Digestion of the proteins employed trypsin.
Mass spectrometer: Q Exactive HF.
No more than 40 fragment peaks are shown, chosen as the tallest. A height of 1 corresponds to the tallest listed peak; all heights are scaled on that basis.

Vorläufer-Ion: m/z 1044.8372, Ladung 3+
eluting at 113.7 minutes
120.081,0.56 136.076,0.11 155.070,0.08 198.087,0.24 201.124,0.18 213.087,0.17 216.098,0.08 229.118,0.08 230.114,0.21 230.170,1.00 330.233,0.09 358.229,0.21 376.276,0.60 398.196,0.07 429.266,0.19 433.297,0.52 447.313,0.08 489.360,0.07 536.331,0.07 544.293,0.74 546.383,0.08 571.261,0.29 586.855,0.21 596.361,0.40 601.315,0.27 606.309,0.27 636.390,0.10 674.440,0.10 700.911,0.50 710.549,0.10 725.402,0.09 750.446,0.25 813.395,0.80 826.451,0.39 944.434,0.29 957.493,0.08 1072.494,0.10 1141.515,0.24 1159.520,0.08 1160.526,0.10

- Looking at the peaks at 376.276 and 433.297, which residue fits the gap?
  The step is 57.021; glycine (G) has residue mass 57.021 and matches it.

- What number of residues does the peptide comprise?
  Length: 23 residues.

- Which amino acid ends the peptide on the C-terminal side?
  The residue is lysine (K).

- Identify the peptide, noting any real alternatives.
  [TMT6plex]-QADGPDMQSLFTQYFQSM[Oxidation]TDYGK[TMT6plex]
Match probability: 0.90

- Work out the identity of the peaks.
  120.081 immonium F, 136.076 immonium Y, 198.087 internal-QS-H2O, 201.124 internal-SL, 213.087 internal-PD, 216.098 internal-QS, 230.114 internal-TQ, 230.170 cleaved tag, 330.233 a1+, 358.229 b1+, 376.276 y1+, 429.266 b2+, 433.297 y2+, 544.293 b3+, 596.361 y3+, 601.315 b4+, 813.395 b6+, 944.434 b7+, 1072.494 b8+, 1141.515 b9-H2O+, 1159.520 b9+, 1160.526 b9+ isotope

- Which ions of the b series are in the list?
  b1, b2, b3, b4, b6, b7, b8 and b9.

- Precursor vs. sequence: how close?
  +8.8 ppm, based on a calculated m/z of 1044.8280.

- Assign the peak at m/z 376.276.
  m/z 376.276: y1+, the last residue (K), charge 1+.